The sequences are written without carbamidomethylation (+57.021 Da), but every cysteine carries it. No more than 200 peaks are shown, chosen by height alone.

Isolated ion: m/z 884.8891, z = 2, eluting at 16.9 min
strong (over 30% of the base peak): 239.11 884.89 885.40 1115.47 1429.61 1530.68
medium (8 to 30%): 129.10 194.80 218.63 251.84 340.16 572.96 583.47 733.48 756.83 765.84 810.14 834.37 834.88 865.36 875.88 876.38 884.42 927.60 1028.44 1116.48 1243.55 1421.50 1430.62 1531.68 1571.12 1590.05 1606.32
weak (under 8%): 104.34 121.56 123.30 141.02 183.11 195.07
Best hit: THTGEKSYECLQCR - confident
PTMs: only the fixed ones
Molecular formula: C71H113N23O26S2
Observed mass: 1767.764 Da
Order not fixed by the main ion series: G4-E5, E9-R14
Annotated peaks:
* 239.11 = b(2)
* 340.16 = b(3)
* 756.83 = y(12)-H2O(2+)
* 765.84 = y(12)(2+)
* 834.37 = y(13)(2+)
* 865.36 = y(6)
* 875.88 = precursor-H2O(2+)
* 876.38 = precursor-H2O(2+) iso1
* 884.89 = precursor(2+)
* 885.40 = precursor(2+) iso1
* 1028.44 = y(7)
* 1115.47 = y(8)
* 1116.48 = y(8) iso1
* 1243.55 = y(9)
* 1429.61 = y(11)
* 1430.62 = y(11) iso1
* 1530.68 = y(12)
* 1531.68 = y(12) iso1

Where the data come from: Sample conditions: run type: standard. Fragmentation used: HCD. Source: synthetic peptides.